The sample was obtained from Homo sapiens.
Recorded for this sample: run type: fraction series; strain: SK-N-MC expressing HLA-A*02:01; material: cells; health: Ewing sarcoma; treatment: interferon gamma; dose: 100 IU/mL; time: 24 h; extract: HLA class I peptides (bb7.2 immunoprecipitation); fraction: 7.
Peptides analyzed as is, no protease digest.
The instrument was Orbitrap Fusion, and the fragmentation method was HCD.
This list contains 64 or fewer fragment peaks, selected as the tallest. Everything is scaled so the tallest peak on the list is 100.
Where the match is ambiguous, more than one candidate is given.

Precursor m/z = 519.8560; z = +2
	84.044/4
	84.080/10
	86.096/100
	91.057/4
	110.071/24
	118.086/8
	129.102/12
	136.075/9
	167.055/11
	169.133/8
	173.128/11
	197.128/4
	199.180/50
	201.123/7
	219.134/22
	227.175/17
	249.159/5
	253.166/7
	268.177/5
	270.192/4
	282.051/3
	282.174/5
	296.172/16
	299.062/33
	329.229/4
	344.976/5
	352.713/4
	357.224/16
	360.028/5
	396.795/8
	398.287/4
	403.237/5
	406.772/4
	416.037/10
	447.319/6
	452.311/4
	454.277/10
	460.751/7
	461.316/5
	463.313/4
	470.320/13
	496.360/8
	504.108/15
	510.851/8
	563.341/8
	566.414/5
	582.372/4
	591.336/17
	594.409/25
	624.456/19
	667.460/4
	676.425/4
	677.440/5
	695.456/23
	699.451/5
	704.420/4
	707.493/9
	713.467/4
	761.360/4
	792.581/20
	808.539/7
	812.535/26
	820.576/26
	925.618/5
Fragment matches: immonium K-NH3 (84.080), immonium L/I (86.096), y1+ (118.086), PV-CO internal (169.133), PV internal (197.128), a2+ (199.180), y2-H2O+ (201.123), y2+ (219.134), b2+ (227.175), IR internal (270.192), IRK internal (398.287), y7++ (406.772), b8-H2O++ (452.311), b8++ (461.316), y8++ (463.313), b4+ (496.360), prec-H2O++ (510.851), b5+ (624.456), y6+ (699.451), a7+ (792.581), y7+ (812.535), b7+ (820.576), y8+ (925.618)
Leading candidate: LIIRKPVTV (high)
Modified residues: none | Elemental formula: C49H91N13O11 | Theoretical neutral mass: 1037.6961 Da | Precursor error: +1.3 ppm | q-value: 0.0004 | Protein match: Large ribosomal subunit protein eL19 (RPL19, P84098) | Position in protein: 49-57 | Protein's organism: Homo sapiens
Another precursor seems to contribute: RSLPHITDV, 2+, precursor 519.29. Ions: b3+ (357.224), b4+ (454.277), b5+ (591.336), b6+ (704.420)